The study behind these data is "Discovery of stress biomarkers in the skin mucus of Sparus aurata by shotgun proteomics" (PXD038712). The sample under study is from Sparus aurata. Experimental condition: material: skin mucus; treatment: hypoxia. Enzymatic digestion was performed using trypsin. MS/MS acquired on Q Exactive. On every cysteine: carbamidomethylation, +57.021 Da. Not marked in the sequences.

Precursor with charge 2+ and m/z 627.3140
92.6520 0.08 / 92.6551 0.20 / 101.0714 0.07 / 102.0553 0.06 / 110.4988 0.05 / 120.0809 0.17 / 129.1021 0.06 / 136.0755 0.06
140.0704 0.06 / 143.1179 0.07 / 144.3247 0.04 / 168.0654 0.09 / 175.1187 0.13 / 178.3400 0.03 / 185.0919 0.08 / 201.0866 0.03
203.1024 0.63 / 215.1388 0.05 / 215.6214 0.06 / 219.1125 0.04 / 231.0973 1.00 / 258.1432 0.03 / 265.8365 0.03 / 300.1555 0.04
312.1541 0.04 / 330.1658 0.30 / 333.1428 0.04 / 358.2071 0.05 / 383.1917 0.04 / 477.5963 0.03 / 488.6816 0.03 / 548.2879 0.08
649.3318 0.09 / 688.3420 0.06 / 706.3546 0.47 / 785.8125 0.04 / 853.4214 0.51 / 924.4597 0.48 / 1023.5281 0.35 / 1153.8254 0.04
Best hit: TEVAFGTMLER
Conf.: 99%
PTMs: none
Precursor error: +1.0 ppm
Backbone bonds with an ion: 6 of 10
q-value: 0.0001
Species: Sparus aurata
Measured neutral mass: 1252.613 Da
Residues whose order the peaks leave open: T1-E2, F5-G6, M8-E10
Labelled peaks:
- 231.0973: b2
- 203.1024: a2
- 853.4214: y7
- 924.4597: y8
- 1023.5281: y9
- 330.1658: b3
- 120.0809: imm F
- 175.1187: y1
- 649.3318: y5
- 548.2879: y4
- 102.0553: imm E
- 300.1555: internal EVA
- 219.1125: internal AF
- 383.1917: b4-H2O
- 312.1541: b3-H2O